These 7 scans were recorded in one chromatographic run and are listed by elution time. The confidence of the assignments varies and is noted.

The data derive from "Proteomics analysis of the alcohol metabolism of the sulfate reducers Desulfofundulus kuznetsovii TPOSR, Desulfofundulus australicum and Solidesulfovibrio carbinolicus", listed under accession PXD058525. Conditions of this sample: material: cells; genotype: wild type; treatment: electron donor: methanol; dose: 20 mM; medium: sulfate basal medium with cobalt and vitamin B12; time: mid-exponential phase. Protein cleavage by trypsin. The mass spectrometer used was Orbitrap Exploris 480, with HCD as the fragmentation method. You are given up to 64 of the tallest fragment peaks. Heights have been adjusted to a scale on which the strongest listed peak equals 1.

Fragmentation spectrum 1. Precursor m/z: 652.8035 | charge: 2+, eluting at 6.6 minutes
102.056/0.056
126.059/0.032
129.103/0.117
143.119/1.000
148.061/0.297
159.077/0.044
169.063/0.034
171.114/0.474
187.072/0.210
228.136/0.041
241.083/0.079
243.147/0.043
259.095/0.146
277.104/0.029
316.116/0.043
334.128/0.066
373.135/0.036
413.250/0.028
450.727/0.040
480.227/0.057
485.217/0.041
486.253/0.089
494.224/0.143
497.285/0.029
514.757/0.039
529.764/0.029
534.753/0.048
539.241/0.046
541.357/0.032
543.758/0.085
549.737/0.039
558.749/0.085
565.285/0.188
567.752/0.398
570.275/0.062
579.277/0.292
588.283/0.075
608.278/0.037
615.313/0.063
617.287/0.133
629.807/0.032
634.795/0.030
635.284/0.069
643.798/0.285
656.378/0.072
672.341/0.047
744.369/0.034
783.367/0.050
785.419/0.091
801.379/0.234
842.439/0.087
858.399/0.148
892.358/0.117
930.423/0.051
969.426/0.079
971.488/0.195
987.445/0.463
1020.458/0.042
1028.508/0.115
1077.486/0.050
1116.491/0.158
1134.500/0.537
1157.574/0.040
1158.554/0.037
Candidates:
1) AVGGKKDEGEGEE: firm, 99%
Modifications: none
Elemental formula: C52H85N15O24
Explained peaks:
102.056/0.056 (imm(E))
126.059/0.032 (?)
129.103/0.117 (?)
143.119/1.000 (a2)
148.061/0.297 (y1)
159.077/0.044 (EG-CO internal)
169.063/0.034 (EG-H2O internal)
171.114/0.474 (b2)
187.072/0.210 (EG internal)
228.136/0.041 (b3)
241.083/0.079 (?)
243.147/0.043 (GGK internal)
259.095/0.146 (y2-H2O)
277.104/0.029 (y2)
316.116/0.043 (y3-H2O)
334.128/0.066 (y3)
373.135/0.036 (EGEG internal)
413.250/0.028 (b5)
450.727/0.040 (?)
480.227/0.057 (?)
485.217/0.041 (?)
486.253/0.089 (?)
494.224/0.143 (?)
497.285/0.029 (?)
514.757/0.039 (b11 2+)
529.764/0.029 (?)
534.753/0.048 (?)
539.241/0.046 (y10 2+)
541.357/0.032 (?)
543.758/0.085 (?)
549.737/0.039 (?)
558.749/0.085 (y11-H2O 2+)
565.285/0.188 (?)
567.752/0.398 (y11 2+)
570.275/0.062 (b12-H2O 2+)
579.277/0.292 (b12 2+)
588.283/0.075 (?)
608.278/0.037 (y12-H2O 2+)
615.313/0.063 (?)
617.287/0.133 (y12 2+)
629.807/0.032 (?)
634.795/0.030 (?)
635.284/0.069 (?)
643.798/0.285 (parent-H2O 2+)
656.378/0.072 (b7)
672.341/0.047 (?)
744.369/0.034 (?)
783.367/0.050 (?)
785.419/0.091 (b8)
801.379/0.234 (?)
842.439/0.087 (b9)
858.399/0.148 (?)
892.358/0.117 (y8)
930.423/0.051 (?)
969.426/0.079 (?)
971.488/0.195 (b10)
987.445/0.463 (?)
1020.458/0.042 (y9)
1028.508/0.115 (b11)
1077.486/0.050 (y10)
1116.491/0.158 (y11-H2O)
1134.500/0.537 (y11)
1157.574/0.040 (?)
1158.554/0.037 (?)

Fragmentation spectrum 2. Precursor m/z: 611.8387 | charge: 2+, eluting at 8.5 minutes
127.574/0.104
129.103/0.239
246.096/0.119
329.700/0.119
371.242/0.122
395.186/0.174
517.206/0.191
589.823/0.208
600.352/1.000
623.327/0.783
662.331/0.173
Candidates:
1) TLRHDPTVAGR: tentative, 60%
2) something unlisted: tentative, 40%
Explained peaks:
127.574/0.104 (?)
129.103/0.239 (?)
246.096/0.119 (?)
329.700/0.119 (?)
371.242/0.122 (b3)
395.186/0.174 (?)
517.206/0.191 (?)
589.823/0.208 (?)
600.352/1.000 (y6)
623.327/0.783 (b5)
662.331/0.173 (?)

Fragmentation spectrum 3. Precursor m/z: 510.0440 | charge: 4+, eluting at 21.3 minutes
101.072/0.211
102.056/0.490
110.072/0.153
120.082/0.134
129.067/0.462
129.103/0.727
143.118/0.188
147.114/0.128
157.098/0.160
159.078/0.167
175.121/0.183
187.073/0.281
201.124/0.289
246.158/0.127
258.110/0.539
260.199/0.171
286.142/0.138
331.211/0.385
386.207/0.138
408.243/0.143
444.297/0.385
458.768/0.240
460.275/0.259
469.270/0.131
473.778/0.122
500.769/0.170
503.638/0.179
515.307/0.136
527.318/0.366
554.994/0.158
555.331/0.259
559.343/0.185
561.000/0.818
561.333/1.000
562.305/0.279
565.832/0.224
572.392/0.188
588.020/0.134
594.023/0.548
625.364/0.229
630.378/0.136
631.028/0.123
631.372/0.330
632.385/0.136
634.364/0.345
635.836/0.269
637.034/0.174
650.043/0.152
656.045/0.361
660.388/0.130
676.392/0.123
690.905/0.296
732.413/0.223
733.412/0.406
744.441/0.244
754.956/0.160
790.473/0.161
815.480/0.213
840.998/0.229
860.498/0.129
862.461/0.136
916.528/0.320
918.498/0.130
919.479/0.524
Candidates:
1) AGEVTAKLHTLTAGDKIGVR: firm, 99%
Modifications: none
Elemental formula: C88H153N27O28
Explained peaks:
101.072/0.211 (a2)
102.056/0.490 (imm(E))
110.072/0.153 (imm(H))
120.082/0.134 (?)
129.067/0.462 (b2)
129.103/0.727 (GV-CO internal)
143.118/0.188 (?)
147.114/0.128 (?)
157.098/0.160 (GV internal)
159.078/0.167 (GE-CO internal)
175.121/0.183 (y1)
187.073/0.281 (GE internal)
201.124/0.289 (VT internal)
246.158/0.127 (?)
258.110/0.539 (b3)
260.199/0.171 (?)
286.142/0.138 (GEV internal)
331.211/0.385 (y3)
386.207/0.138 (?)
408.243/0.143 (y8 2+)
444.297/0.385 (y4)
458.768/0.240 (y9 2+)
460.275/0.259 (?)
469.270/0.131 (?)
473.778/0.122 (?)
500.769/0.170 (?)
503.638/0.179 (y14 3+)
515.307/0.136 (y10 2+)
527.318/0.366 (y15 3+)
554.994/0.158 (?)
555.331/0.259 (?)
559.343/0.185 (?)
561.000/0.818 (y16 3+)
561.333/1.000 (y16 3+ isotope)
562.305/0.279 (?)
565.832/0.224 (y11 2+)
572.392/0.188 (y5)
588.020/0.134 (?)
594.023/0.548 (y17 3+)
625.364/0.229 (y12-H2O 2+)
630.378/0.136 (?)
631.028/0.123 (?)
631.372/0.330 (?)
632.385/0.136 (?)
634.364/0.345 (y12 2+)
635.836/0.269 (?)
637.034/0.174 (y18 3+)
650.043/0.152 (?)
656.045/0.361 (y19 3+)
660.388/0.130 (?)
676.392/0.123 (?)
690.905/0.296 (y13 2+)
732.413/0.223 (?)
733.412/0.406 (?)
744.441/0.244 (y7)
754.956/0.160 (y14 2+)
790.473/0.161 (y15 2+)
815.480/0.213 (y8)
840.998/0.229 (y16 2+)
860.498/0.129 (?)
862.461/0.136 (?)
916.528/0.320 (y9)
918.498/0.130 (?)
919.479/0.524 (?)

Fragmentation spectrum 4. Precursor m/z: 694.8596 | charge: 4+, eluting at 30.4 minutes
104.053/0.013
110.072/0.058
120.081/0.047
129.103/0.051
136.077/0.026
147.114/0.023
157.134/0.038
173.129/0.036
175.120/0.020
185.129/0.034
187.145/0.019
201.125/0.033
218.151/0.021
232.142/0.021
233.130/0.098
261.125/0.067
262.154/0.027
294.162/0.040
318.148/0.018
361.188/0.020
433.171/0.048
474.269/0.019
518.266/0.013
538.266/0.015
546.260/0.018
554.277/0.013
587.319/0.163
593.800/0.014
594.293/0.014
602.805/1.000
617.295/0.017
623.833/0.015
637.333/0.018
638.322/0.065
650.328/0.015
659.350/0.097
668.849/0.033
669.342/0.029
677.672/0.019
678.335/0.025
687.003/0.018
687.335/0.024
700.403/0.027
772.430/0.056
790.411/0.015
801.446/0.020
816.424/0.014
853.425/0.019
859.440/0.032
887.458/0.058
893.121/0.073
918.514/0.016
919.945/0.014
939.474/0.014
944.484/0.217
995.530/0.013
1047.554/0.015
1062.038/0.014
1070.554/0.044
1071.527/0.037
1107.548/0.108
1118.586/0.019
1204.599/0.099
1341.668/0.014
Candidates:
1) VTEGIHPETVFMVHGFGHTLPVESR: firm, 99%
Modifications: none
Elemental formula: C125H190N34O36S
Explained peaks:
104.053/0.013 (imm(M))
110.072/0.058 (imm(H))
120.081/0.047 (imm(F))
129.103/0.051 (?)
136.077/0.026 (?)
147.114/0.023 (?)
157.134/0.038 (?)
173.129/0.036 (a2)
175.120/0.020 (y1)
185.129/0.034 (?)
187.145/0.019 (?)
201.125/0.033 (b2)
218.151/0.021 (?)
232.142/0.021 (?)
233.130/0.098 (?)
261.125/0.067 (?)
262.154/0.027 (y2)
294.162/0.040 (y5 2+)
318.148/0.018 (?)
361.188/0.020 (?)
433.171/0.048 (?)
474.269/0.019 (?)
518.266/0.013 (?)
538.266/0.015 (?)
546.260/0.018 (?)
554.277/0.013 (?)
587.319/0.163 (y5)
593.800/0.014 (?)
594.293/0.014 (?)
602.805/1.000 (?)
617.295/0.017 (?)
623.833/0.015 (?)
637.333/0.018 (b6)
638.322/0.065 (?)
650.328/0.015 (?)
659.350/0.097 (?)
668.849/0.033 (y12 2+)
669.342/0.029 (?)
677.672/0.019 (?)
678.335/0.025 (?)
687.003/0.018 (?)
687.335/0.024 (?)
700.403/0.027 (y6)
772.430/0.056 (?)
790.411/0.015 (?)
801.446/0.020 (y7)
816.424/0.014 (y22 3+)
853.425/0.019 (?)
859.440/0.032 (y23 3+)
887.458/0.058 (?)
893.121/0.073 (y24 3+)
918.514/0.016 (?)
919.945/0.014 (b17 2+)
939.474/0.014 (?)
944.484/0.217 (?)
995.530/0.013 (y9)
1047.554/0.015 (?)
1062.038/0.014 (y19-NH3 2+)
1070.554/0.044 (y19 2+)
1071.527/0.037 (?)
1107.548/0.108 (?)
1118.586/0.019 (?)
1204.599/0.099 (?)
1341.668/0.014 (b12)

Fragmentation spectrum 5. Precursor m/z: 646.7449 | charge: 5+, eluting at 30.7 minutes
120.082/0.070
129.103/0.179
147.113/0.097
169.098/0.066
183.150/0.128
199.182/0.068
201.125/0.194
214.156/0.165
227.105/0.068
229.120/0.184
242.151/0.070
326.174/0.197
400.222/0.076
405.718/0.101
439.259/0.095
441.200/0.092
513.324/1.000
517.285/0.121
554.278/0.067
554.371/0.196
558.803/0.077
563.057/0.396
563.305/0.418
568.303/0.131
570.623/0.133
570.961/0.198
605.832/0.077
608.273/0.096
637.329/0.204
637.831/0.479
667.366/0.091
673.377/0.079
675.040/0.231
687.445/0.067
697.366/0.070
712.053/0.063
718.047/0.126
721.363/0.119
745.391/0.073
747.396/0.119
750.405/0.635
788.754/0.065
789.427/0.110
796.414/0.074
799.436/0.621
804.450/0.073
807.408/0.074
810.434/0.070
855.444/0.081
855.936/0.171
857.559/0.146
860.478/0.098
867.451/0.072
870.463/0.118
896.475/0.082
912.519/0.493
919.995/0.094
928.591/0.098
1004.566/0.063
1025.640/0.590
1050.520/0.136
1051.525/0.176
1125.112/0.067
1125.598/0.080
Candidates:
1) LDPIDLEANPEAIVHIEHDKAVHGVPAMAK: firm, 99%
Modifications: none
Elemental formula: C143H229N39O44S
Explained peaks:
120.082/0.070 (?)
129.103/0.179 (y1-H2O)
147.113/0.097 (y1)
169.098/0.066 (?)
183.150/0.128 (?)
199.182/0.068 (?)
201.125/0.194 (a2)
214.156/0.165 (?)
227.105/0.068 (?)
229.120/0.184 (b2)
242.151/0.070 (?)
326.174/0.197 (b3)
400.222/0.076 (?)
405.718/0.101 (y8 2+)
439.259/0.095 (b4)
441.200/0.092 (DPID internal)
513.324/1.000 (?)
517.285/0.121 (y5)
554.278/0.067 (b5)
554.371/0.196 (?)
558.803/0.077 (?)
563.057/0.396 (?)
563.305/0.418 (?)
568.303/0.131 (PIDLE internal)
570.623/0.133 (?)
570.961/0.198 (?)
605.832/0.077 (?)
608.273/0.096 (?)
637.329/0.204 (?)
637.831/0.479 (?)
667.366/0.091 (b6)
673.377/0.079 (y7)
675.040/0.231 (y19 3+)
687.445/0.067 (?)
697.366/0.070 (?)
712.053/0.063 (?)
718.047/0.126 (y20 3+)
721.363/0.119 (?)
745.391/0.073 (y14 2+)
747.396/0.119 (?)
750.405/0.635 (y21 3+)
788.754/0.065 (?)
789.427/0.110 (?)
796.414/0.074 (b7)
799.436/0.621 (?)
804.450/0.073 (?)
807.408/0.074 (?)
810.434/0.070 (y8)
855.444/0.081 (?)
855.936/0.171 (?)
857.559/0.146 (?)
860.478/0.098 (?)
867.451/0.072 (b8)
870.463/0.118 (y16 2+)
896.475/0.082 (?)
912.519/0.493 (?)
919.995/0.094 (y17 2+)
928.591/0.098 (?)
1004.566/0.063 (?)
1025.640/0.590 (?)
1050.520/0.136 (?)
1051.525/0.176 (?)
1125.112/0.067 (y21 2+)
1125.598/0.080 (b20 2+)

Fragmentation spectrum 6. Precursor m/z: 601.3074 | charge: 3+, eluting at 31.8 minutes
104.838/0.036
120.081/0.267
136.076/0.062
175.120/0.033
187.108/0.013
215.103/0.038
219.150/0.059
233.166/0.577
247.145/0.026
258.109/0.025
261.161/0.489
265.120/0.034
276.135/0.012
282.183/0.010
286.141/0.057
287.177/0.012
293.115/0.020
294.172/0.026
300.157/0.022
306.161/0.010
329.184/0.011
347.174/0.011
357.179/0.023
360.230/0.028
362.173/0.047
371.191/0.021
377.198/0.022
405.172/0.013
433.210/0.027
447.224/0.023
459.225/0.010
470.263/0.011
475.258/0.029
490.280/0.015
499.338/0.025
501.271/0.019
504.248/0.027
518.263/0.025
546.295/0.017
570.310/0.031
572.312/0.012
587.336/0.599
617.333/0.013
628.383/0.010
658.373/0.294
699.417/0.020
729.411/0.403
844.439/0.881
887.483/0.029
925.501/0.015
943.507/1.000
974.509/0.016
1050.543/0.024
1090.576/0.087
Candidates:
1) YEFQALYGMAEPVRK: good, 90%
Modifications: none
Elemental formula: C83H124N20O23S
Explained peaks:
104.838/0.036 (?)
120.081/0.267 (imm(F))
136.076/0.062 (imm(Y))
175.120/0.033 (?)
187.108/0.013 (?)
215.103/0.038 (?)
219.150/0.059 (?)
233.166/0.577 (?)
247.145/0.026 (?)
258.109/0.025 (?)
261.161/0.489 (?)
265.120/0.034 (a2)
276.135/0.012 (?)
282.183/0.010 (?)
286.141/0.057 (?)
287.177/0.012 (?)
293.115/0.020 (b2)
294.172/0.026 (?)
300.157/0.022 (?)
306.161/0.010 (?)
329.184/0.011 (?)
347.174/0.011 (?)
357.179/0.023 (?)
360.230/0.028 (?)
362.173/0.047 (?)
371.191/0.021 (?)
377.198/0.022 (?)
405.172/0.013 (?)
433.210/0.027 (?)
447.224/0.023 (?)
459.225/0.010 (?)
470.263/0.011 (?)
475.258/0.029 (?)
490.280/0.015 (?)
499.338/0.025 (y4)
501.271/0.019 (?)
504.248/0.027 (?)
518.263/0.025 (?)
546.295/0.017 (?)
570.310/0.031 (?)
572.312/0.012 (?)
587.336/0.599 (?)
617.333/0.013 (?)
628.383/0.010 (y5)
658.373/0.294 (?)
699.417/0.020 (y6)
729.411/0.403 (?)
844.439/0.881 (?)
887.483/0.029 (y8)
925.501/0.015 (?)
943.507/1.000 (?)
974.509/0.016 (?)
1050.543/0.024 (y9)
1090.576/0.087 (?)

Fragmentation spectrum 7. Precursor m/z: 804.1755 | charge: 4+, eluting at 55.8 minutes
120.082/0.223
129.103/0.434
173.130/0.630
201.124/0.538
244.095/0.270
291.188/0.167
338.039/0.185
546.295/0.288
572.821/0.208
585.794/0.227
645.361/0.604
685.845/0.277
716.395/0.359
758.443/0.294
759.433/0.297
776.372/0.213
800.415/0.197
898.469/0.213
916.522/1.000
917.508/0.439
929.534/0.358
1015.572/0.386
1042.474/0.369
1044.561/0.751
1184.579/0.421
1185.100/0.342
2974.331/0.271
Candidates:
1) SLTIDKTAVDPNDVEMLQDLVLSAVNDGIK: good, 90%
Modifications: none
Elemental formula: C138H233N35O50S
Explained peaks:
120.082/0.223 (?)
129.103/0.434 (y1-H2O)
173.130/0.630 (a2)
201.124/0.538 (b2)
244.095/0.270 (QD internal)
291.188/0.167 (?)
338.039/0.185 (?)
546.295/0.288 (y5)
572.821/0.208 (?)
585.794/0.227 (?)
645.361/0.604 (y6)
685.845/0.277 (b13 2+)
716.395/0.359 (y7)
758.443/0.294 (?)
759.433/0.297 (b7)
776.372/0.213 (?)
800.415/0.197 (?)
898.469/0.213 (?)
916.522/1.000 (y9)
917.508/0.439 (?)
929.534/0.358 (b9)
1015.572/0.386 (y10)
1042.474/0.369 (?)
1044.561/0.751 (b10)
1184.579/0.421 (?)
1185.100/0.342 (?)
2974.331/0.271 (?)